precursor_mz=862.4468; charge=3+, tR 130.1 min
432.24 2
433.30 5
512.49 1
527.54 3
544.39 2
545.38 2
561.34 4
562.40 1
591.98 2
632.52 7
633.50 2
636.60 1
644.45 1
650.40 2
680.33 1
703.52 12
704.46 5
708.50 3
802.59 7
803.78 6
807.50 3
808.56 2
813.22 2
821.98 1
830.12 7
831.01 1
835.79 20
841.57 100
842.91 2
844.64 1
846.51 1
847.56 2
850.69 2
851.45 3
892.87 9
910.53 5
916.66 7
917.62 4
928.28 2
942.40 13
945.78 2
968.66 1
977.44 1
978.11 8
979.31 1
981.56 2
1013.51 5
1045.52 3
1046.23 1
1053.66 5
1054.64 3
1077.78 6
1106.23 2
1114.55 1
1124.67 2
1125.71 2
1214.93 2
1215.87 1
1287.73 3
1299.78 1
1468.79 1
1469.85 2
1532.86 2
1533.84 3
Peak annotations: 432.24 (b2) | 433.30 (y2) | 544.39 (y3-NH3) | 561.34 (y3) | 562.40 (y3 isotope) | 632.52 (y4) | 633.50 (y4 isotope) | 703.52 (y5) | 704.46 (y5 isotope) | 708.50 (b4) | 802.59 (y6) | 807.50 (b5) | 808.56 (b5 isotope) | 835.79 (b12^2+) | 892.87 (b13^2+) | 916.66 (y7) | 917.62 (y7 isotope) | 942.40 (b14^2+) | 1053.66 (y8) | 1054.64 (y8 isotope) | 1077.78 (y17^2+) | 1124.67 (y9) | 1287.73 (y10) | 1532.86 (b11)
Match: [TMT6plex]-SDIYVC[Carbamidomethyl]MISYAHNVAAQGK[TMT6plex]
Confidence: possible
Not ruled out: [TMT6plex]-SDIYVC[Carbamidomethyl]M[Oxidation]ISFAHNVAAQGK[TMT6plex], possible
Another sequence also explains some of the peaks.
Measured neutral mass: 2584.319 Da

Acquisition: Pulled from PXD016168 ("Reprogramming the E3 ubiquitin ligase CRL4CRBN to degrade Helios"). Origin (species): Homo sapiens. Sample details: run type: fraction series; strain: Jurkat; material: cells; health: T-cell acute lymphoblastic leukemia cell line; time: 4 hours; tmt channels: vehicle (DMSO) x3, ALV1 1 µM, ALV2 1 µM; fraction: 14. Enzyme: trypsin. Spectra were recorded on Orbitrap Fusion Lumos using CID fragmentation. Fragments were measured at unit resolution, so match them within 0.5 m/z.